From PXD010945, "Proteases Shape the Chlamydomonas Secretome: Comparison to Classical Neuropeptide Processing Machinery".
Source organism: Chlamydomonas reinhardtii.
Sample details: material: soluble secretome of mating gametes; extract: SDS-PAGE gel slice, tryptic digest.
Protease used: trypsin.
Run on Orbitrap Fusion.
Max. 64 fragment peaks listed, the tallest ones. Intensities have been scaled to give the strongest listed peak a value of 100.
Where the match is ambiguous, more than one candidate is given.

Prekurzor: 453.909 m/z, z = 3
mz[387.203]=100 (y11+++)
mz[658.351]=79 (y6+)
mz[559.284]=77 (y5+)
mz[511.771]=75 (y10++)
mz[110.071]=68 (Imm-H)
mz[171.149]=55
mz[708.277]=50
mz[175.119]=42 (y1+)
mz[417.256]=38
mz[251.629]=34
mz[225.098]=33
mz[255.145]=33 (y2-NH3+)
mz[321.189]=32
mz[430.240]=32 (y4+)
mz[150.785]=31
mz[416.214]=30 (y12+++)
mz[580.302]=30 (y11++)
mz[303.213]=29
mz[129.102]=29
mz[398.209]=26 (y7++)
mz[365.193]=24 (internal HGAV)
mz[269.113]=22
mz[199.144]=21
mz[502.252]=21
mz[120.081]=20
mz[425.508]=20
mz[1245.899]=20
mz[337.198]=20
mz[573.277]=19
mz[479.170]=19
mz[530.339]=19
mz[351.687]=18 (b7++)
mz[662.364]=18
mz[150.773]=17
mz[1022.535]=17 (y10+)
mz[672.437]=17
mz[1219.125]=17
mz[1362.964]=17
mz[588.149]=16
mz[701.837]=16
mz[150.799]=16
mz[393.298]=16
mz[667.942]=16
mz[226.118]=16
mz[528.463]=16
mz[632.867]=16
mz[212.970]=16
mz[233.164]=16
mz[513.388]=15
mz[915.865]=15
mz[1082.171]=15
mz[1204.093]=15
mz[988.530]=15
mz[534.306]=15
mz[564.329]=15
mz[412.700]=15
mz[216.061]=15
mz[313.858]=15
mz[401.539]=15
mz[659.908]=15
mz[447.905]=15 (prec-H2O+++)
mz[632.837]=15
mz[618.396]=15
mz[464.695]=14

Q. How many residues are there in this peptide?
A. It contains 13 residues.

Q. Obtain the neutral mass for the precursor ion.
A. Subtract 1.00728 from the m/z and multiply the result by 3: 1358.705 Da.

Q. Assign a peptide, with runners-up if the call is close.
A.
1) LSHGAVHVEGTPR (prob. 99%)